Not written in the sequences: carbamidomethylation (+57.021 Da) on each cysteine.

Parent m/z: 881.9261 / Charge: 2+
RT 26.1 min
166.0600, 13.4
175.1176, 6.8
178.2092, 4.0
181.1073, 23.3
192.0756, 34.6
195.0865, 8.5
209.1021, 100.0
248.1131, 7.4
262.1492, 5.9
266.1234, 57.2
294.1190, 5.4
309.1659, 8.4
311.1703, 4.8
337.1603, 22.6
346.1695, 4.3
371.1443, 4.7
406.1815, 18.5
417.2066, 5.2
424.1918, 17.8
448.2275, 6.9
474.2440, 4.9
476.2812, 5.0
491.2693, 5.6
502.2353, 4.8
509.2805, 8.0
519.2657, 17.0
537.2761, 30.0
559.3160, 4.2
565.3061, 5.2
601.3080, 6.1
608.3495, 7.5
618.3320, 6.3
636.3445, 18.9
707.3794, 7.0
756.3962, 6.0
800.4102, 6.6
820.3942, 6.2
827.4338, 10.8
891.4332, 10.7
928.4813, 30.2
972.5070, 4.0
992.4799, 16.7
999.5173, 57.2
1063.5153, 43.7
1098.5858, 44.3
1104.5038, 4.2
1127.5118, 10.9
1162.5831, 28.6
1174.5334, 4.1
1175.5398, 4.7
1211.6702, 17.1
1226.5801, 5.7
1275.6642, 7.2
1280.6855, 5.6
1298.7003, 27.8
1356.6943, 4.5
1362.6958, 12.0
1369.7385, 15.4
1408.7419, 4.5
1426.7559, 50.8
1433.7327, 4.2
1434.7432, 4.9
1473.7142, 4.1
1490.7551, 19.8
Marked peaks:
y1 +R	175.1176
y2 +S	262.1492
y4 +LT	476.2812
y10	1127.5118
y11 +V	1226.5801
b2 +AH	209.1021
b3 +G	266.1234
b4 +A	337.1603
b5 +S	424.1918
b6 +L	537.2761
b7 +V	636.3445
b8 +A	707.3794
y3-NH3	346.1695
y5-CH4SO	559.3160
y7-CH4SO	820.3942
y8-CH4SO	891.4332
y9-CH4SO	992.4799
y10-CH4SO	1063.5153
y11-CH4SO	1162.5831
y12-CH4SO	1275.6642
y13-CH4SO	1362.6958
y14-CH4SO	1433.7327
y15-CH4SO	1490.7551
b3-H2O	248.1131
b5-H2O	406.1815
b6-H2O	519.2657
b7-H2O	618.3320
a2	181.1073
a4	309.1659
a6	509.2805
a7	608.3495
y14-CH4SO M+1	1434.7432
Candidate sequences:
#1 AHGASLVATANM[Oxidation]M[Oxidation]LTSR - 0.99
Modifications: oxidation on M12 and oxidation on M13; Theoretical neutral mass: 1761.8502 Da; Share of listed intensity explained: 57%; Cleavages seen: 10 of 16

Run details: This one is from Flavobacterium johnsoniae UW101. Conditions of this sample: strain: UW101; material: soluble fraction; extract: SDS-PAGE gel bands, trypsin digest. The digestion used trypsin. Spectrometer: Orbitrap Fusion Lumos.